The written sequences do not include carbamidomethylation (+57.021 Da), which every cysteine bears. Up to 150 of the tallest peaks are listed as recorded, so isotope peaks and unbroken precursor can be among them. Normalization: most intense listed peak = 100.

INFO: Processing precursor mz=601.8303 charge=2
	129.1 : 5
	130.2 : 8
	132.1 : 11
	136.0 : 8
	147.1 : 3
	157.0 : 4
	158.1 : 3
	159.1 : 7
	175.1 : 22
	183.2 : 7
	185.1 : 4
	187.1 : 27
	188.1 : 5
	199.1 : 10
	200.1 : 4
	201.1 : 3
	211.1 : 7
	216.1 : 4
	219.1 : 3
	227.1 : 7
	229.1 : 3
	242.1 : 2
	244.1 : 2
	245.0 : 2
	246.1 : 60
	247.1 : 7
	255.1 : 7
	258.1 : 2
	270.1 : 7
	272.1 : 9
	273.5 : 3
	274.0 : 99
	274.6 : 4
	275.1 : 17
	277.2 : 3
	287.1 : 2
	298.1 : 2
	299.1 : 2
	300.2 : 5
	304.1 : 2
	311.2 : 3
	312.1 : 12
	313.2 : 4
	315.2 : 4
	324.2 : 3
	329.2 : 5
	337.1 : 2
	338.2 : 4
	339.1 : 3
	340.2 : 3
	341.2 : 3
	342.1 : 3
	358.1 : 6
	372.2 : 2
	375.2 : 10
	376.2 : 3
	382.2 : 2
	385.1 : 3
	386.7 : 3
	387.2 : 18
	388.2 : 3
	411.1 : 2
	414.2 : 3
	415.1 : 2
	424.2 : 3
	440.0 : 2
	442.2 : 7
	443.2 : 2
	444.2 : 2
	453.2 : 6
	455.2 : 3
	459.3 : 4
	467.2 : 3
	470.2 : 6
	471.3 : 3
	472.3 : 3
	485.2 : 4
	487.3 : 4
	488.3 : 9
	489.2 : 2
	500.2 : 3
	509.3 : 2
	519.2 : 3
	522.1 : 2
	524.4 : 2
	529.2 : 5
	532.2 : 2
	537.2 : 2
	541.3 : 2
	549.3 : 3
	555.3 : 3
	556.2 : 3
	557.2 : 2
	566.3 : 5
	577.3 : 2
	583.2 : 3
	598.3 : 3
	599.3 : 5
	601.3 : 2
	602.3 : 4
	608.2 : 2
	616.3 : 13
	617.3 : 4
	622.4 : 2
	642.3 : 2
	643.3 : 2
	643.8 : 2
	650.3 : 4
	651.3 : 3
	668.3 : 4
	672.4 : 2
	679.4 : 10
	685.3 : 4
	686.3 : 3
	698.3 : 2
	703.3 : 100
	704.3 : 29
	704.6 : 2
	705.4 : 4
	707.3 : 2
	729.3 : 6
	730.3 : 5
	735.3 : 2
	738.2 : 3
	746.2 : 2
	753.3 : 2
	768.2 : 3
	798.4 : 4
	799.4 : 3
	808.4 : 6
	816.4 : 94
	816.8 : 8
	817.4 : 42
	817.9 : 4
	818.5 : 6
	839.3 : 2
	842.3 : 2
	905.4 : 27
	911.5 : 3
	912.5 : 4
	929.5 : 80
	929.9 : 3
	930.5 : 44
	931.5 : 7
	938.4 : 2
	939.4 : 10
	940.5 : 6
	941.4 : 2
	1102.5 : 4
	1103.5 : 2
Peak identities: 175.1 = y1; 304.1 = y2; 375.2 = y3; 488.3 = y4; 616.3 = y5; 703.3 = y6; 816.4 = y7; 929.5 = y8; 274.0 = b2; 387.2 = b3; 500.2 = b4; 287.1 = y2-17; 470.2 = y4-18; 598.3 = y5-18; 798.4 = y7-18; 911.5 = y8-18; 698.3 = b6-17; 246.1 = a2; 472.3 = a4; 159.1 = W immonium; 376.2 = y3 M+1; 388.2 = b3 M+1; 489.2 = y4 M+1; 617.3 = y5 M+1; 704.3 = y6 M+1
Matches:
* SWLISQLAER: highly likely
Modifications: none
Molecular formula: C54H87N15O16
Calculated monoisotopic mass: 1201.6455 Da
Mass error: +0.4 ppm
Matched intensity: 48%
Backbone bonds with an ion: 8 of 9
From protein: 8-amino-7-oxononanoate synthase (Tery_1973, Q113V0)
Protein positions: 41-50
Taxon: Trichodesmium erythraeum
Residues the ladder does not order: S1-W2

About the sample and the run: The sample was prepared from Trichodesmium erythraeum IMS101. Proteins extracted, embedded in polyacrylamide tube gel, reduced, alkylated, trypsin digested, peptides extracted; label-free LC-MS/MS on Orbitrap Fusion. The sample: strain: IMS101. Cleavage enzyme: trypsin. The instrument in this experiment was Orbitrap Fusion. Fragments were measured at unit resolution, so match them within 0.5 m/z.